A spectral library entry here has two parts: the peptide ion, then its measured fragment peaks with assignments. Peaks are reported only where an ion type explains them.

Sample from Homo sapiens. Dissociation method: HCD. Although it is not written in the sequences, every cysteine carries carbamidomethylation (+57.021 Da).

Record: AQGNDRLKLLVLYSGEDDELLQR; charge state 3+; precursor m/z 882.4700
101.0712 = 8 (imm Q)
102.0555 = 8 (imm E)
136.0758 = 58 (imm Y)
175.1191 = 29 (y1)
286.1487 = 7 (y2-NH3)
303.1771 = 16 (y2)
326.2437 = 100 (internal LLV)
376.2221 = 11 (internal VLY)
416.2626 = 12 (y3)
439.3277 = 9 (internal LLVL)
529.3477 = 18 (y4)
658.3887 = 36 (y5)
773.4197 = 26 (y6)
888.4448 = 23 (y7)
1017.4831 = 8 (y8)
1074.5074 = 52 (y9)
1143.5244 = 4 (y10-H2O)
1161.5402 = 89 (y10)
1306.5796 = 4 (y11-H2O)
1324.5996 = 62 (y11)
1437.6759 = 27 (y12)
1536.7401 = 6 (y13)
Chance of being right: 98%

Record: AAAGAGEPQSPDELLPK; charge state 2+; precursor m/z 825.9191
186.0874 = 9 (internal GAG)
200.1027 = 27 (internal AAG)
226.1528 = 11 (y2-H2O)
243.1461 = 14 (a4)
244.1653 = 56 (y2)
257.1245 = 10 (internal AGAG)
258.1076 = 16 (internal AGE)
266.1126 = 7 (internal GEP-H2O)
271.1399 = 34 (b4)
284.1226 = 11 (internal GEP)
300.1179 = 7 (internal SPD)
313.1499 = 33 (internal PQS)
314.1824 = 12 (a5)
315.1287 = 9 (internal GAGE)
337.1503 = 9 (internal EPQ-H2O)
342.1289 = 36 (internal PDE)
342.1767 = 11 (b5)
355.1596 = 12 (internal EPQ)
357.2493 = 11 (y3)
412.1812 = 11 (internal GEPQ)
429.1610 = 11 (internal SPDE)
455.2115 = 27 (internal PDEL)
470.3317 = 8 (y4)
500.2471 = 7 (a7)
510.2310 = 18 (b7-H2O)
525.2280 = 14 (internal PQSPD)
528.2421 = 10 (b7)
562.3013 = 17 (y10++)
568.2975 = 15 (internal PDELL)
654.2702 = 14 (internal PQSPDE)
811.4546 = 26 (y7)
898.4828 = 20 (y8)
1123.5966 = 100 (y10)
1309.6624 = 14 (y12)
Chance of being right: 99%

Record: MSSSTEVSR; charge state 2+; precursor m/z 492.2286
72.0815 = 15 (imm V)
74.0607 = 9 (imm T)
84.0450 = 10 (imm E-H2O)
102.0553 = 5 (imm E)
104.0533 = 100 (imm M)
112.0873 = 5 (imm R-NH3)
158.0928 = 4 (y1-NH3)
175.1188 = 19 (y1)
191.0849 = 44 (a2)
201.0687 = 7 (b2-H2O)
219.0797 = 25 (b2)
262.1516 = 8 (y2)
288.1003 = 10 (b3-H2O)
361.2202 = 12 (y3)
490.2624 = 14 (y4)
591.3088 = 14 (y5)
678.3399 = 17 (y6)
747.3694 = 3 (y7-H2O)
765.3741 = 40 (y7)
852.4061 = 30 (y8)
Chance of being right: 99%